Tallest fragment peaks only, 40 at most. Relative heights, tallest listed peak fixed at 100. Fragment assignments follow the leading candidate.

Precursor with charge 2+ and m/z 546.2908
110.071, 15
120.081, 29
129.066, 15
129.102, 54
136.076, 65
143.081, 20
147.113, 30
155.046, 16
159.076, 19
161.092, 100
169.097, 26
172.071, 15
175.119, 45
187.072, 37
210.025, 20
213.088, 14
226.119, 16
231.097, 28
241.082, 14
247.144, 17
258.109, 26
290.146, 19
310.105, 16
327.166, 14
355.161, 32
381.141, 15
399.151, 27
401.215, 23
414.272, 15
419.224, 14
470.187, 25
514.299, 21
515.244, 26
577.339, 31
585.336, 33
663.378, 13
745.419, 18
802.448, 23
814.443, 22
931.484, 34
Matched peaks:
* 161.092 = y2
* 136.076 = imm(Y)
* 931.484 = b9
* 355.161 = internal-PAGE
* 577.339 = b5
* 515.244 = y6
* 258.109 = internal-AGE
* 802.448 = b8
* 143.081 = y2-H2O
* 745.419 = b7
* 226.119 = internal-PAG
* 414.272 = b4
Leading candidate: KVSVYPAGEAA - 99%
Mods: none
Mass error: +1.1 ppm
Share of listed intensity explained: 39%
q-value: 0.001
Protein: Large ribosomal subunit protein bL27 (rpmA, Q9Z3H6)
Location: 78-88
Order taken from the database: K1-V4, P6-A7

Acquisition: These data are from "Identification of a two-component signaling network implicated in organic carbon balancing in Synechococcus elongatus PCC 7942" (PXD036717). Taxonomy: Synechococcus elongatus PCC 7942 = FACHB-805. Peptides were generated by digestion with trypsin. Acquired on Q Exactive. Where isotope peaks gave a fragment's charge, it was converted to its singly charged m/z.